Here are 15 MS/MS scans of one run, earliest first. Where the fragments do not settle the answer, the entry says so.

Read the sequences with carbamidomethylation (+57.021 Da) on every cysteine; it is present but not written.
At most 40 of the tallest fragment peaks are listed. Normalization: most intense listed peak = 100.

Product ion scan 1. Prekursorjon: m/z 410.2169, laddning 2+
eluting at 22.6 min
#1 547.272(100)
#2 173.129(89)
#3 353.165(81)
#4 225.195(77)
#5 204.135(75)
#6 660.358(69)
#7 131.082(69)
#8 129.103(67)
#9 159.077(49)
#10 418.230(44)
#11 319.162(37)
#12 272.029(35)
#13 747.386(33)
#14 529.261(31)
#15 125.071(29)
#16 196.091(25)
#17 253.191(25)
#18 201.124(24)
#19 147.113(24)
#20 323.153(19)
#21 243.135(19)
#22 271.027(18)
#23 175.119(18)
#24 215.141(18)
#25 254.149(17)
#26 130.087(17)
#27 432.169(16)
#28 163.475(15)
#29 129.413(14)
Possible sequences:
1) ASIEVDGK selected as M+1 (0.99)
Bonds covered: 7 of 7 | Protein: DNA, SC005 (AO090005001464, Q2UPY0)
Fragment assignments:
#1 547.272(100) y5
#2 173.129(89) internal-SI-CO
#3 353.165(81) unknown
#4 225.195(77) unknown
#5 204.135(75) y2
#6 660.358(69) y6
#7 131.082(69) a2
#8 129.103(67) y1-H2O
#9 159.077(49) b2
#10 418.230(44) y4
#11 319.162(37) y3
#12 272.029(35) unknown
#13 747.386(33) y7
#14 529.261(31) y5-H2O
#15 125.071(29) unknown
#16 196.091(25) unknown
#17 253.191(25) unknown
#18 201.124(24) internal-SI
#19 147.113(24) y1
#20 323.153(19) unknown
#21 243.135(19) internal-IE
#22 271.027(18) unknown
#23 175.119(18) unknown
#24 215.141(18) internal-IE-CO
#25 254.149(17) b3-H2O
#26 130.087(17) y1-NH3
#27 432.169(16) unknown
#28 163.475(15) unknown
#29 129.413(14) unknown

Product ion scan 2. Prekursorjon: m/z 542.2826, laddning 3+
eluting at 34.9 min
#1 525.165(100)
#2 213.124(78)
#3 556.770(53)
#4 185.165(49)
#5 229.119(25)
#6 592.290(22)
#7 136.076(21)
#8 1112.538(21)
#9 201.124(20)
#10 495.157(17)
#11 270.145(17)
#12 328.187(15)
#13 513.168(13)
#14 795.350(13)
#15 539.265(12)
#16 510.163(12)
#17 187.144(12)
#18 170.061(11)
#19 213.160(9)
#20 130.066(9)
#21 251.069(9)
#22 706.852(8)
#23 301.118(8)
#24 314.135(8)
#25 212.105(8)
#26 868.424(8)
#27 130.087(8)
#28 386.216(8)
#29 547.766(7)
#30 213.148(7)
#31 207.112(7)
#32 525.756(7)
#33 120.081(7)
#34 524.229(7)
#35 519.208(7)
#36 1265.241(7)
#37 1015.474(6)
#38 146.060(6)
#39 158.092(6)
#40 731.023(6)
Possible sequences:
1) LVDLAPDTHNVQSSK selected as M+1 (0.90)
Bonds covered: 5 of 14 | Protein: Catalase (AO090701000158, Q2U962)
Fragment assignments:
#1 525.165(100) unknown
#2 213.124(78) unknown
#3 556.770(53) y10++
#4 185.165(49) a2
#5 229.119(25) unknown
#6 592.290(22) y11++
#7 136.076(21) unknown
#8 1112.538(21) y10
#9 201.124(20) unknown
#10 495.157(17) unknown
#11 270.145(17) unknown
#12 328.187(15) b3
#13 513.168(13) unknown
#14 795.350(13) unknown
#15 539.265(12) unknown
#16 510.163(12) unknown
#17 187.144(12) unknown
#18 170.061(11) unknown
#19 213.160(9) b2
#20 130.066(9) unknown
#21 251.069(9) unknown
#22 706.852(8) unknown
#23 301.118(8) unknown
#24 314.135(8) internal-PDT
#25 212.105(8) unknown
#26 868.424(8) unknown
#27 130.087(8) y1-NH3
#28 386.216(8) unknown
#29 547.766(7) y10-H2O++
#30 213.148(7) unknown
#31 207.112(7) unknown
#32 525.756(7) unknown
#33 120.081(7) unknown
#34 524.229(7) unknown
#35 519.208(7) unknown
#36 1265.241(7) unknown
#37 1015.474(6) y9
#38 146.060(6) unknown
#39 158.092(6) unknown
#40 731.023(6) unknown

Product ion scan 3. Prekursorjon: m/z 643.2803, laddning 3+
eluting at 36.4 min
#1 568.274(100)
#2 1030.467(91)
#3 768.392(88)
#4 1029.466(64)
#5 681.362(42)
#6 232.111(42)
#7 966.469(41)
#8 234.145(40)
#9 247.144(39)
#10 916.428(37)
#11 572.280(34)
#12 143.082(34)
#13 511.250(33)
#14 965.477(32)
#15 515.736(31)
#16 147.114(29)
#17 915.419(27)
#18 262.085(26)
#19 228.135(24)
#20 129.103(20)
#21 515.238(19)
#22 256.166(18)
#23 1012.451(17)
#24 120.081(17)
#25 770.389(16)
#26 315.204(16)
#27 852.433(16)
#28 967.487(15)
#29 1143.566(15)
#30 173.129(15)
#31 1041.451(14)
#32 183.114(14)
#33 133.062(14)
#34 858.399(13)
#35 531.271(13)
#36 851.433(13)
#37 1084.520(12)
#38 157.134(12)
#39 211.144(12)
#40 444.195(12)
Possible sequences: none found

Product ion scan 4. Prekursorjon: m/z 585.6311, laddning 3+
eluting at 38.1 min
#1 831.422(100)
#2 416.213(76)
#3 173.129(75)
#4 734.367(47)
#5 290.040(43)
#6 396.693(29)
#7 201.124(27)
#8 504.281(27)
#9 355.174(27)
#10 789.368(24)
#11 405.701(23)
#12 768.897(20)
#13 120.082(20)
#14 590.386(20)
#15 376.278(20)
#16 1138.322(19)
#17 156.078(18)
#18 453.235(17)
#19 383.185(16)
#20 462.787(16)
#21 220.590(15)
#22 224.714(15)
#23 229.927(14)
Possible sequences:
1) TVFHSHTLPTELESR selected as M+1 (0.90)
Bonds covered: 6 of 14 | Protein: DNA, SC011 (AO090011000381, Q2U0M3)
Fragment assignments:
#1 831.422(100) y7
#2 416.213(76) y7++
#3 173.129(75) a2
#4 734.367(47) y6
#5 290.040(43) unknown
#6 396.693(29) b7-H2O++
#7 201.124(27) b2
#8 504.281(27) y4
#9 355.174(27) b6++
#10 789.368(24) unknown
#11 405.701(23) b7++
#12 768.897(20) unknown
#13 120.082(20) imm(F)
#14 590.386(20) unknown
#15 376.278(20) unknown
#16 1138.322(19) unknown
#17 156.078(18) unknown
#18 453.235(17) b8-H2O++
#19 383.185(16) unknown
#20 462.787(16) unknown
#21 220.590(15) unknown
#22 224.714(15) unknown
#23 229.927(14) unknown

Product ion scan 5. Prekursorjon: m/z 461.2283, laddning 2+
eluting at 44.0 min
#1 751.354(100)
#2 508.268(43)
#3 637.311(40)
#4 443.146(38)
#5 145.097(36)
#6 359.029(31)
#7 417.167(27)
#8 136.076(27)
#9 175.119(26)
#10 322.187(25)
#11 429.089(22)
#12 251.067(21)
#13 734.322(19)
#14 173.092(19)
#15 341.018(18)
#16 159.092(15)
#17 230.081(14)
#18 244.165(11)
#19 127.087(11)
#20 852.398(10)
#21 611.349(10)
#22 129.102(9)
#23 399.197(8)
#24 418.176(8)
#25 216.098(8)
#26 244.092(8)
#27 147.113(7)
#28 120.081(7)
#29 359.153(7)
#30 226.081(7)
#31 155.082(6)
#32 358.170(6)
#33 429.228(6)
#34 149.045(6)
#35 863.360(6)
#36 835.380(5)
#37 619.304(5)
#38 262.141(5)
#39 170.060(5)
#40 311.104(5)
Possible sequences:
1) YM(+15.99)VIHDK (0.60)
Fragment assignments:
#1 751.354(100) unknown
#2 508.268(43) unknown
#3 637.311(40) unknown
#4 443.146(38) unknown
#5 145.097(36) unknown
#6 359.029(31) unknown
#7 417.167(27) unknown
#8 136.076(27) imm(Y)
#9 175.119(26) unknown
#10 322.187(25) unknown
#11 429.089(22) unknown
#12 251.067(21) unknown
#13 734.322(19) unknown
#14 173.092(19) unknown
#15 341.018(18) unknown
#16 159.092(15) unknown
#17 230.081(14) unknown
#18 244.165(11) unknown
#19 127.087(11) unknown
#20 852.398(10) unknown
#21 611.349(10) y5
#22 129.102(9) y1-H2O
#23 399.197(8) y3
#24 418.176(8) unknown
#25 216.098(8) unknown
#26 244.092(8) unknown
#27 147.113(7) y1
#28 120.081(7) unknown
#29 359.153(7) unknown
#30 226.081(7) unknown
#31 155.082(6) unknown
#32 358.170(6) unknown
#33 429.228(6) precursor-CH4SO++
#34 149.045(6) unknown
#35 863.360(6) unknown
#36 835.380(5) unknown
#37 619.304(5) unknown
#38 262.141(5) y2
#39 170.060(5) unknown
#40 311.104(5) b2

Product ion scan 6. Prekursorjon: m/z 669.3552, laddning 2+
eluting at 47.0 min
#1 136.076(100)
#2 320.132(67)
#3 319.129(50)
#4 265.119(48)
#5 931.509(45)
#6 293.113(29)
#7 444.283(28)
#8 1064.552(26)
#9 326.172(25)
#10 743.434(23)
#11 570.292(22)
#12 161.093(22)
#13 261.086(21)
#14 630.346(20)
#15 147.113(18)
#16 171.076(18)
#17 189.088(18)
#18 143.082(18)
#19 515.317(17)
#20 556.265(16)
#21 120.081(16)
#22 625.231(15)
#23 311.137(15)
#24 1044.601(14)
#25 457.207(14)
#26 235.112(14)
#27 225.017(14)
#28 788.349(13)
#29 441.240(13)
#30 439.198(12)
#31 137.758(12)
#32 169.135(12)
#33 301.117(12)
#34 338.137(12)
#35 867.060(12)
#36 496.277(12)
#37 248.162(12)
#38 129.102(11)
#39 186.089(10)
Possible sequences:
1) EYLSTIDAPVTK selected as M+1 (0.99)
Bonds covered: 8 of 11 | Protein: Probable pectinesterase A (pmeA, Q2UBD9)
Fragment assignments:
#1 136.076(100) imm(Y)
#2 320.132(67) unknown
#3 319.129(50) unknown
#4 265.119(48) a2
#5 931.509(45) y9
#6 293.113(29) b2
#7 444.283(28) y4
#8 1064.552(26) unknown
#9 326.172(25) unknown
#10 743.434(23) y7
#11 570.292(22) unknown
#12 161.093(22) internal-ST-CO
#13 261.086(21) unknown
#14 630.346(20) y6
#15 147.113(18) y1
#16 171.076(18) internal-ST-H2O
#17 189.088(18) internal-ST
#18 143.082(18) unknown
#19 515.317(17) y5
#20 556.265(16) unknown
#21 120.081(16) unknown
#22 625.231(15) unknown
#23 311.137(15) unknown
#24 1044.601(14) y10
#25 457.207(14) unknown
#26 235.112(14) unknown
#27 225.017(14) unknown
#28 788.349(13) unknown
#29 441.240(13) unknown
#30 439.198(12) unknown
#31 137.758(12) unknown
#32 169.135(12) unknown
#33 301.117(12) unknown
#34 338.137(12) unknown
#35 867.060(12) unknown
#36 496.277(12) unknown
#37 248.162(12) y2
#38 129.102(11) y1-H2O
#39 186.089(10) unknown

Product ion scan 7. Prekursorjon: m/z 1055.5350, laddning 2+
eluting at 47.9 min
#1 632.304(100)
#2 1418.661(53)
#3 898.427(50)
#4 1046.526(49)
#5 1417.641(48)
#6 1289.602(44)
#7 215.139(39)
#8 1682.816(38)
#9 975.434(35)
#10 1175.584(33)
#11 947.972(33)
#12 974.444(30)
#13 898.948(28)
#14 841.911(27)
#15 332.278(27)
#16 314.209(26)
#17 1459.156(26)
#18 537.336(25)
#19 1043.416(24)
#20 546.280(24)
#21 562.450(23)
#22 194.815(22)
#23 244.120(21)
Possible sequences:
1) TIVLGAHQDSINLDSPSEGR selected as M+1 (0.90)
Bonds covered: 6 of 19 | Protein: Leucine aminopeptidase A (lapA, Q2U1F3)
Fragment assignments:
#1 632.304(100) y6
#2 1418.661(53) unknown
#3 898.427(50) y17++
#4 1046.526(49) precursor-NH3++
#5 1417.641(48) y13
#6 1289.602(44) y12
#7 215.139(39) b2
#8 1682.816(38) unknown
#9 975.434(35) unknown
#10 1175.584(33) unknown
#11 947.972(33) y18++
#12 974.444(30) y9
#13 898.948(28) unknown
#14 841.911(27) unknown
#15 332.278(27) unknown
#16 314.209(26) b3
#17 1459.156(26) unknown
#18 537.336(25) b6-H2O
#19 1043.416(24) unknown
#20 546.280(24) unknown
#21 562.450(23) unknown
#22 194.815(22) unknown
#23 244.120(21) unknown

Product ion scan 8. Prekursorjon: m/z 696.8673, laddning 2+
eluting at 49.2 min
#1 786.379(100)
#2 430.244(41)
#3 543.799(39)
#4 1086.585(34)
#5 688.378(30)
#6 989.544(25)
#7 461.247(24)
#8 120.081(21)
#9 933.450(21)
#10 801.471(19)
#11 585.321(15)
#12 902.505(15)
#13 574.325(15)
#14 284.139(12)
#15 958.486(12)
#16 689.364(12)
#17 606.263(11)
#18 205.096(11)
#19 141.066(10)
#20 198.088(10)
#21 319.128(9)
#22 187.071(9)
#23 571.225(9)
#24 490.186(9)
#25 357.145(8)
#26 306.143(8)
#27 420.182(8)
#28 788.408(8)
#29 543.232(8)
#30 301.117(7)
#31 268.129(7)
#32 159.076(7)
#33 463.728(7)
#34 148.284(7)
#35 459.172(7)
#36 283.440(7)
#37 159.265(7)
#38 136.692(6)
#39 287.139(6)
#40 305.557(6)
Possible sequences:
1) FGTPSTLNLGGTAR selected as M+1 (0.99)
Bonds covered: 8 of 13 | Protein: alpha-glucosidase (AO090026000111, Q2UFQ9)
Fragment assignments:
#1 786.379(100) unknown
#2 430.244(41) unknown
#3 543.799(39) y11++
#4 1086.585(34) y11
#5 688.378(30) y7
#6 989.544(25) y10
#7 461.247(24) y5
#8 120.081(21) imm(F)
#9 933.450(21) unknown
#10 801.471(19) y8
#11 585.321(15) y12-H2O++
#12 902.505(15) y9
#13 574.325(15) y6
#14 284.139(12) unknown
#15 958.486(12) unknown
#16 689.364(12) unknown
#17 606.263(11) unknown
#18 205.096(11) b2
#19 141.066(10) internal-GT-H2O
#20 198.088(10) unknown
#21 319.128(9) unknown
#22 187.071(9) unknown
#23 571.225(9) unknown
#24 490.186(9) unknown
#25 357.145(8) unknown
#26 306.143(8) b3
#27 420.182(8) unknown
#28 788.408(8) unknown
#29 543.232(8) unknown
#30 301.117(7) unknown
#31 268.129(7) unknown
#32 159.076(7) internal-GT
#33 463.728(7) unknown
#34 148.284(7) unknown
#35 459.172(7) unknown
#36 283.440(7) unknown
#37 159.265(7) unknown
#38 136.692(6) unknown
#39 287.139(6) unknown
#40 305.557(6) unknown

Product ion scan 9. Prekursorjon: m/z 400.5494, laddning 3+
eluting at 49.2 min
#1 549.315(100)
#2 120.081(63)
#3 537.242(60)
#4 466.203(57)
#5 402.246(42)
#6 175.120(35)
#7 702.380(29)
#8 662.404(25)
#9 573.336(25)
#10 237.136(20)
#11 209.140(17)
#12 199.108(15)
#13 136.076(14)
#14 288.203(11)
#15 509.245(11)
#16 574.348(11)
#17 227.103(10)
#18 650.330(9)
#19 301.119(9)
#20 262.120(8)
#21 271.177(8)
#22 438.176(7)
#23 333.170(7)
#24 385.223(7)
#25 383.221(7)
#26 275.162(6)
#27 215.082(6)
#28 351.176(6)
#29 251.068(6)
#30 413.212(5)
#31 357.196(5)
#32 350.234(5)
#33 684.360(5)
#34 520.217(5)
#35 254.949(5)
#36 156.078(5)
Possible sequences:
1) HVNDALFNLR selected as M+1 (0.99)
Bonds covered: 8 of 9 | Protein: DNA, SC005 (AO090005000457, Q2USE5)
Fragment assignments:
#1 549.315(100) y4
#2 120.081(63) imm(F)
#3 537.242(60) b5
#4 466.203(57) b4
#5 402.246(42) y3
#6 175.120(35) y1
#7 702.380(29) unknown
#8 662.404(25) y5
#9 573.336(25) unknown
#10 237.136(20) b2
#11 209.140(17) a2
#12 199.108(15) unknown
#13 136.076(14) unknown
#14 288.203(11) y2
#15 509.245(11) a5
#16 574.348(11) unknown
#17 227.103(10) unknown
#18 650.330(9) b6
#19 301.119(9) unknown
#20 262.120(8) internal-FN
#21 271.177(8) y2-NH3
#22 438.176(7) unknown
#23 333.170(7) b3-H2O
#24 385.223(7) y3-NH3
#25 383.221(7) unknown
#26 275.162(6) y4++
#27 215.082(6) unknown
#28 351.176(6) b3
#29 251.068(6) unknown
#30 413.212(5) unknown
#31 357.196(5) unknown
#32 350.234(5) unknown
#33 684.360(5) unknown
#34 520.217(5) b5-NH3
#35 254.949(5) unknown
#36 156.078(5) unknown

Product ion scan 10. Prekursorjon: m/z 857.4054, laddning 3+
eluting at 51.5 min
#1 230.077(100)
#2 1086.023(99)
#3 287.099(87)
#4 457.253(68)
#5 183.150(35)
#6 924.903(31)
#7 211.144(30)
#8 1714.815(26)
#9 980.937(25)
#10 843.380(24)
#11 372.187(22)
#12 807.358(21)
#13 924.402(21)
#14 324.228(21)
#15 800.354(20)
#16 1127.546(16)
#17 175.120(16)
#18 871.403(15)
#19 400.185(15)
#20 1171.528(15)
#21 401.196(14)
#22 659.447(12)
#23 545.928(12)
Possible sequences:
1) NDGIPIIYAGQEQHYAGGNDPANR (0.90)
Bonds covered: 11 of 23
Fragment assignments:
#1 230.077(100) b2
#2 1086.023(99) y20++
#3 287.099(87) b3
#4 457.253(68) y4
#5 183.150(35) internal-IP-CO
#6 924.903(31) y17++ isotope
#7 211.144(30) internal-IP
#8 1714.815(26) unknown
#9 980.937(25) y18++
#10 843.380(24) unknown
#11 372.187(22) a4
#12 807.358(21) y15++
#13 924.402(21) y17++
#14 324.228(21) internal-IPI
#15 800.354(20) y8
#16 1127.546(16) unknown
#17 175.120(16) y1
#18 871.403(15) y9
#19 400.185(15) b4
#20 1171.528(15) y11
#21 401.196(14) unknown
#22 659.447(12) unknown
#23 545.928(12) unknown

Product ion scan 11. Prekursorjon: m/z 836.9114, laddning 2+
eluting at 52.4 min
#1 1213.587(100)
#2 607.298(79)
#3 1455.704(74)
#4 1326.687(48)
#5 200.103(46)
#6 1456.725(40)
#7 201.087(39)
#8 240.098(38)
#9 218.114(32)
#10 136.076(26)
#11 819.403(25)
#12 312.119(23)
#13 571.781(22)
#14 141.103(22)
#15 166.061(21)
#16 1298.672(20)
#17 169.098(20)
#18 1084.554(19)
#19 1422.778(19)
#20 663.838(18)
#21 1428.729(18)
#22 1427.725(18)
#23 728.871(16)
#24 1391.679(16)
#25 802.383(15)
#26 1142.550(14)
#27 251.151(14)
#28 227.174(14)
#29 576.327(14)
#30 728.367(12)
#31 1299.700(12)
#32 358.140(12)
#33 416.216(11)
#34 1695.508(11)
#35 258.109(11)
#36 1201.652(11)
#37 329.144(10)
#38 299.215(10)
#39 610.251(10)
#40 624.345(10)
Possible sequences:
1) APIGERPSFEEIEQA (0.90)
Bonds covered: 6 of 14 | Protein: alanine--glyoxylate transaminase (AO090012000926, Q2UBN8)
Fragment assignments:
#1 1213.587(100) b11
#2 607.298(79) b11++
#3 1455.704(74) b13
#4 1326.687(48) b12
#5 200.103(46) y2-H2O
#6 1456.725(40) unknown
#7 201.087(39) y2-NH3
#8 240.098(38) internal-EQ-H2O
#9 218.114(32) y2
#10 136.076(26) unknown
#11 819.403(25) unknown
#12 312.119(23) unknown
#13 571.781(22) unknown
#14 141.103(22) a2
#15 166.061(21) unknown
#16 1298.672(20) a12
#17 169.098(20) b2
#18 1084.554(19) b10
#19 1422.778(19) unknown
#20 663.838(18) b12++
#21 1428.729(18) a13 isotope
#22 1427.725(18) a13
#23 728.871(16) b13++ isotope
#24 1391.679(16) unknown
#25 802.383(15) unknown
#26 1142.550(14) unknown
#27 251.151(14) unknown
#28 227.174(14) unknown
#29 576.327(14) unknown
#30 728.367(12) b13++
#31 1299.700(12) unknown
#32 358.140(12) unknown
#33 416.216(11) unknown
#34 1695.508(11) unknown
#35 258.109(11) internal-EQ
#36 1201.652(11) unknown
#37 329.144(10) y3-H2O
#38 299.215(10) unknown
#39 610.251(10) unknown
#40 624.345(10) b6

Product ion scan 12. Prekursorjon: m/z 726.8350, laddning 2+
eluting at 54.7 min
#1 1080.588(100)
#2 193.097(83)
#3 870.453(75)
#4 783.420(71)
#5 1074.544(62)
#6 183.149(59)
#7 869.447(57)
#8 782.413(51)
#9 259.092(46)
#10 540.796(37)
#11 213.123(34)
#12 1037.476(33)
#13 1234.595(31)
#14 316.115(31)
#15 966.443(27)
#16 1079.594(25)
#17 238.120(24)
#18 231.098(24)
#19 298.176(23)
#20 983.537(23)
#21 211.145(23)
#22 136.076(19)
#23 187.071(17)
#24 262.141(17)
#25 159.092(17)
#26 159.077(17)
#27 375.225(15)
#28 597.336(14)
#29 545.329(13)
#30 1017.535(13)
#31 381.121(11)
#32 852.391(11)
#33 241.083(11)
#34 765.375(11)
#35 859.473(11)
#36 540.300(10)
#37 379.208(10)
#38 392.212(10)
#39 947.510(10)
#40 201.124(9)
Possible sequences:
1) DAEVANSAWEGFR selected as M+1 (0.90)
Bonds covered: 7 of 12 | Protein: Carboxylic ester hydrolase (AO090023000615, Q2UH24)
Fragment assignments:
#1 1080.588(100) unknown
#2 193.097(83) unknown
#3 870.453(75) unknown
#4 783.420(71) unknown
#5 1074.544(62) unknown
#6 183.149(59) unknown
#7 869.447(57) unknown
#8 782.413(51) unknown
#9 259.092(46) unknown
#10 540.796(37) unknown
#11 213.123(34) unknown
#12 1037.476(33) y9
#13 1234.595(31) unknown
#14 316.115(31) b3
#15 966.443(27) y8
#16 1079.594(25) unknown
#17 238.120(24) unknown
#18 231.098(24) unknown
#19 298.176(23) unknown
#20 983.537(23) unknown
#21 211.145(23) unknown
#22 136.076(19) unknown
#23 187.071(17) b2
#24 262.141(17) unknown
#25 159.092(17) imm(W)
#26 159.077(17) a2
#27 375.225(15) unknown
#28 597.336(14) unknown
#29 545.329(13) unknown
#30 1017.535(13) unknown
#31 381.121(11) unknown
#32 852.391(11) y7
#33 241.083(11) unknown
#34 765.375(11) y6
#35 859.473(11) unknown
#36 540.300(10) unknown
#37 379.208(10) y3
#38 392.212(10) unknown
#39 947.510(10) unknown
#40 201.124(9) unknown

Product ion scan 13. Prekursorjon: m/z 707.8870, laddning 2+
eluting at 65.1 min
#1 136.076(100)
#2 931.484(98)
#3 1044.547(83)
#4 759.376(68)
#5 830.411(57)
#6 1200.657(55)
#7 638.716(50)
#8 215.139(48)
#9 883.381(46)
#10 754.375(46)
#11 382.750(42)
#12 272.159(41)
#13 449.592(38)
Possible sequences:
1) TLGVITAPVSDWR (0.90)
Bonds covered: 5 of 12 | Protein: Dipeptidyl peptidase 4 (dpp4, Q2UH35)
Fragment assignments:
#1 136.076(100) unknown
#2 931.484(98) unknown
#3 1044.547(83) y9
#4 759.376(68) y6
#5 830.411(57) y7
#6 1200.657(55) unknown
#7 638.716(50) unknown
#8 215.139(48) b2
#9 883.381(46) unknown
#10 754.375(46) unknown
#11 382.750(42) unknown
#12 272.159(41) b3
#13 449.592(38) unknown

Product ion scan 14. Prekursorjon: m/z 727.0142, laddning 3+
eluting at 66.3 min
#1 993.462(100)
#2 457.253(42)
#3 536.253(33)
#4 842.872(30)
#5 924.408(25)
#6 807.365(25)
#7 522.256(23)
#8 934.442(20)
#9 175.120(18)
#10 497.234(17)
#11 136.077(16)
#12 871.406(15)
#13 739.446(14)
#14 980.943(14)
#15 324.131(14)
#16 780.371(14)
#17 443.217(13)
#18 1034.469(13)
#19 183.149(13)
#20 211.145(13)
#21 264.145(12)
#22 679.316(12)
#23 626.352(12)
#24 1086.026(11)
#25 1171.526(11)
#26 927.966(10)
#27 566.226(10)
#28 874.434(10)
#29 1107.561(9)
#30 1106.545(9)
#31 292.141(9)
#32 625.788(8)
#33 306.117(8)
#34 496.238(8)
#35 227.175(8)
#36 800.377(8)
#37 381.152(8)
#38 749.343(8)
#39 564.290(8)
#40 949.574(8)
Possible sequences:
1) DAHGNAITPGHLPFWCLDR selected as M+2 (0.99)
Bonds covered: 10 of 18 | Protein: DNA, SC005 (AO090005001321, Q2UQB2)
Fragment assignments:
#1 993.462(100) y7
#2 457.253(42) unknown
#3 536.253(33) b11++
#4 842.872(30) unknown
#5 924.408(25) unknown
#6 807.365(25) unknown
#7 522.256(23) unknown
#8 934.442(20) b10
#9 175.120(18) y1
#10 497.234(17) y7++
#11 136.077(16) unknown
#12 871.406(15) unknown
#13 739.446(14) unknown
#14 980.943(14) unknown
#15 324.131(14) b3
#16 780.371(14) b8
#17 443.217(13) unknown
#18 1034.469(13) unknown
#19 183.149(13) internal-LP-CO
#20 211.145(13) internal-LP
#21 264.145(12) unknown
#22 679.316(12) b7
#23 626.352(12) unknown
#24 1086.026(11) unknown
#25 1171.526(11) unknown
#26 927.966(10) unknown
#27 566.226(10) b6
#28 874.434(10) unknown
#29 1107.561(9) unknown
#30 1106.545(9) y8
#31 292.141(9) internal-PGH
#32 625.788(8) unknown
#33 306.117(8) b3-H2O
#34 496.238(8) unknown
#35 227.175(8) unknown
#36 800.377(8) unknown
#37 381.152(8) b4
#38 749.343(8) y5
#39 564.290(8) unknown
#40 949.574(8) unknown

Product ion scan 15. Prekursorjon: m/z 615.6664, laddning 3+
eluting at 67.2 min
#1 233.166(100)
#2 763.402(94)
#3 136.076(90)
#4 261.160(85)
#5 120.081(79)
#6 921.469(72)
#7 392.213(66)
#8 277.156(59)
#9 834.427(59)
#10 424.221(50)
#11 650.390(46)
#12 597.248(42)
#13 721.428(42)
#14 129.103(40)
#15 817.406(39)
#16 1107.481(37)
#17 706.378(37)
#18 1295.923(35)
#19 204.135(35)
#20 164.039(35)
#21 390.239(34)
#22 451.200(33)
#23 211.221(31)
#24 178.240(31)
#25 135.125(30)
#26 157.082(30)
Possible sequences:
1) IFYLLATTSAGNTVSTGK selected as M+1 (0.99)
Bonds covered: 10 of 17 | Protein: DNA, SC102 (AO090102000263, Q2UAS3)
Fragment assignments:
#1 233.166(100) a2
#2 763.402(94) y8
#3 136.076(90) imm(Y)
#4 261.160(85) b2
#5 120.081(79) imm(F)
#6 921.469(72) y10
#7 392.213(66) y4
#8 277.156(59) internal-YL
#9 834.427(59) y9
#10 424.221(50) b3
#11 650.390(46) b5
#12 597.248(42) unknown
#13 721.428(42) b6
#14 129.103(40) y1-H2O
#15 817.406(39) y9-NH3
#16 1107.481(37) unknown
#17 706.378(37) y7
#18 1295.923(35) unknown
#19 204.135(35) y2
#20 164.039(35) unknown
#21 390.239(34) internal-YLL
#22 451.200(33) unknown
#23 211.221(31) unknown
#24 178.240(31) unknown
#25 135.125(30) unknown
#26 157.082(30) unknown

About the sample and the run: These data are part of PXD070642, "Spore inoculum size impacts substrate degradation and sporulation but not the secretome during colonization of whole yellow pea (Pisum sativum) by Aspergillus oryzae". Species in the dataset: Lathyrus oleraceus and Aspergillus oryzae RIB40. Aqueous extracts of colonized peas; SDC lysis, TCEP/CAA reduction-alkylation, Lys-C/trypsin digestion, C18 cleanup; nanoLC C18 85 min gradient, Orbitrap Exploris 480 DDA HCD, technical triplicates. Experimental condition: material: aqueous extract of colonized pea; time: 7 days; medium: whole yellow pea (solid-state fermentation). Enzyme: trypsin. MS instrument: Orbitrap Exploris 480.